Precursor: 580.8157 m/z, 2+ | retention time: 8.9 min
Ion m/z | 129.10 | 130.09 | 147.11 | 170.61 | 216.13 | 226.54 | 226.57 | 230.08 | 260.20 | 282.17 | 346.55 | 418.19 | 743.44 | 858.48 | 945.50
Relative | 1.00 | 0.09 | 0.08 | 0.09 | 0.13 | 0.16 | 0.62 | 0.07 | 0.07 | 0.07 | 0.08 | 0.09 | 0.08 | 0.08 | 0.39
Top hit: SKSDLQNQLK - near certain
Intensity explained: 65%
Bonds covered: 5 of 9
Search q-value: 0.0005
Residues whose order the peaks leave open: S1-K2, L5-Q8
Fragment annotation:
  129.10 y1-H2O
  130.09 y1-NH3
  147.11 y1
  216.13 b2
  260.20 y2
  418.19 b4
  743.44 y6
  858.48 y7
  945.50 y8

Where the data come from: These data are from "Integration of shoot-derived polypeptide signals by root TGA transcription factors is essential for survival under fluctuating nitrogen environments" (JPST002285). Sample source (organism): Arabidopsis thaliana. The proteins were cleaved with trypsin. Data were collected with HCD fragmentation on Orbitrap Exploris 480.